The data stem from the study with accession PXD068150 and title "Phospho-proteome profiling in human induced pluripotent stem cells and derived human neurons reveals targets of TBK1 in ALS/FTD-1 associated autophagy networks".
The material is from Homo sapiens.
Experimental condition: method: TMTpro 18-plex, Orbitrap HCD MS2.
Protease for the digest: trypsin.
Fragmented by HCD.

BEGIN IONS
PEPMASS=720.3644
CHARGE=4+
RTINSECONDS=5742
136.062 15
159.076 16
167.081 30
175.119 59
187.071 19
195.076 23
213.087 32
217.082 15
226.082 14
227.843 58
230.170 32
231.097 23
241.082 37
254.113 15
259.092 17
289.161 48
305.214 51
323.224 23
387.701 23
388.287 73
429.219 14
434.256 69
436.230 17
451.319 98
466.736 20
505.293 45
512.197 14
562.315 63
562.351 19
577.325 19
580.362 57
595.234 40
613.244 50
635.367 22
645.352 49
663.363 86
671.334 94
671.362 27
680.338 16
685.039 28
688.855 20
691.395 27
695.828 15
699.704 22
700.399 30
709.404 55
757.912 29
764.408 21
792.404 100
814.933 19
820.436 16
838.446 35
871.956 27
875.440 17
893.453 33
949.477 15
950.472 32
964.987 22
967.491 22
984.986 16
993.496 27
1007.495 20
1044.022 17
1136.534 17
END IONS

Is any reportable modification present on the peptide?
Yes - a TMTpro tag on the N-terminus, a TMTpro tag on K13 and a TMTpro tag on K18.

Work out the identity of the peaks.
451.319 -> y1 +K[+304.2071] | 580.362 -> y2 +E | 709.404 -> y3 +E | 838.446 -> y4 +E | 967.491 -> y5 +E | 700.399 -> y6^2+ +K[+304.2071] | 757.912 -> y7^2+ +D | 814.933 -> y8^2+ +N | 871.956 -> y9^2+ +N | 964.987 -> y11^2+ +GE | 993.496 -> y12^2+ +G | 1044.022 -> y13^2+ +T | 434.256 -> b1 +[+304.2071]-E | 505.293 -> b2 +A | 562.315 -> b3 +G | 663.363 -> b4 +T | 792.404 -> b5 +E | 893.453 -> b6 +T | 950.472 -> b7 +G | 1007.495 -> b8 +G | 1136.534 -> b9 +E | 562.351 -> y2-H2O | 691.395 -> y3-H2O | 820.436 -> y4-H2O | 949.477 -> y5-H2O | 984.986 -> y12-NH3^2+ | 645.352 -> b4-H2O | 875.440 -> b6-H2O | 635.367 -> a4 | 764.408 -> a5 | 159.076 -> GT internal | 187.071 -> GE internal | 213.087 -> TE-H2O internal | 231.097 -> TE internal | 241.082 -> EE-H2O internal | 259.092 -> EE internal | 305.214 -> intact tag

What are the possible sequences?
* [+304.2071]-EAGTETGGENNDK[+304.2071]EEEEK[+304.2071]	99%

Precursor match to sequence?
The calculated m/z equals 720.3647; accordingly, the error equals -0.4 ppm.